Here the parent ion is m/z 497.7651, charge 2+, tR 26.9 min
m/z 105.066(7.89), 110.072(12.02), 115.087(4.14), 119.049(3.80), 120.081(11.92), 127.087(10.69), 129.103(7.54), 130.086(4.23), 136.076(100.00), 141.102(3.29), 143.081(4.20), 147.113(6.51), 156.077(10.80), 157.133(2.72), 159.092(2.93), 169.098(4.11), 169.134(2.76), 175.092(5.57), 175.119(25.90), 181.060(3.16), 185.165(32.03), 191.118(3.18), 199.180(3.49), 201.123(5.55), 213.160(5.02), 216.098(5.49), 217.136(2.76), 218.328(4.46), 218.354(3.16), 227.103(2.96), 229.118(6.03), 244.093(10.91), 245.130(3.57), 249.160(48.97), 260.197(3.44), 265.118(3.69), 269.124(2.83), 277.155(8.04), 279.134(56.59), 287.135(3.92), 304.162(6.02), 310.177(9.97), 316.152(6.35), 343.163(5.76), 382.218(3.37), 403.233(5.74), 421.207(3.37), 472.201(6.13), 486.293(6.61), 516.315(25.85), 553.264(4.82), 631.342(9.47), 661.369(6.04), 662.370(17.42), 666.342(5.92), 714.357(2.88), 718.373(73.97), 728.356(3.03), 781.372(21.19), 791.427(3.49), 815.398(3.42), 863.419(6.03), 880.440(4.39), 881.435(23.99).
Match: LYSDLVER
Conf.: 99%
Elemental formula: C44H71N11O15 | Calculated mass: 993.5131 Da | Precursor mass error: +2.5 ppm | Share of listed intensity explained: 55% | Bonds covered: 7 of 7 | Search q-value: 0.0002 | Stretches of unproven order: none
Matched peaks: 175.119 -> y1, 304.162 -> y2, 403.233 -> y3, 516.315 -> y4, 631.342 -> y5, 718.373 -> y6, 881.435 -> y7, 277.155 -> b2, 287.135 -> y2-NH3, 863.419 -> y7-H2O, 249.160 -> a2, 185.165 -> int. LV-CO, 201.123 -> int. DL-CO, 213.160 -> int. LV, 229.118 -> int. DL, 316.152 -> int. SDL, 136.076 -> imm Y

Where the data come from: Proteins were digested with trypsin. Acquisition instrument: Q Exactive.